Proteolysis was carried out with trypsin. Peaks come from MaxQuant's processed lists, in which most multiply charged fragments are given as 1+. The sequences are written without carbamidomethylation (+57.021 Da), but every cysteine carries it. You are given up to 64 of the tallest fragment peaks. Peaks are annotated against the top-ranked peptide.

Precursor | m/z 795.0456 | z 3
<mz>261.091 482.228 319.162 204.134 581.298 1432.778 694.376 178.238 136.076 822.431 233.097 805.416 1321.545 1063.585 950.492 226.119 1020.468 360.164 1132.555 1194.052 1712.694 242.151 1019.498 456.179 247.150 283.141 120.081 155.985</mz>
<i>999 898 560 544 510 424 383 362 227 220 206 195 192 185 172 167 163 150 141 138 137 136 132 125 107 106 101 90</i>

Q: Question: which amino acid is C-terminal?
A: K, that is, lysine.

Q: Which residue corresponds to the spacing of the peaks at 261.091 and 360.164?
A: The distance between the peaks is 99.073, which fits the residue mass of valine (V), 99.068.

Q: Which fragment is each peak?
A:
136.076 → imm Y
204.134 → y2
226.119 → internal PQ
233.097 → a2
242.151 → internal QL
261.091 → b2
283.141 → internal GPQ
319.162 → y3
360.164 → b3
482.228 → y4
581.298 → y5
694.376 → y6
805.416 → y7-NH3
822.431 → y7
950.492 → y8
1063.585 → y9

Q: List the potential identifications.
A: MEVSGPQGYENQLQQIVYDGK
Posterior probability: 0.99

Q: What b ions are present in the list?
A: b2 and b3.

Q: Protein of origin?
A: Uncharacterized protein LOC113503826 (LOC113503826, A0A7E5WLU6, Trichoplusia ni), residues 156 to 176; number of other genes with the same peptide: 1.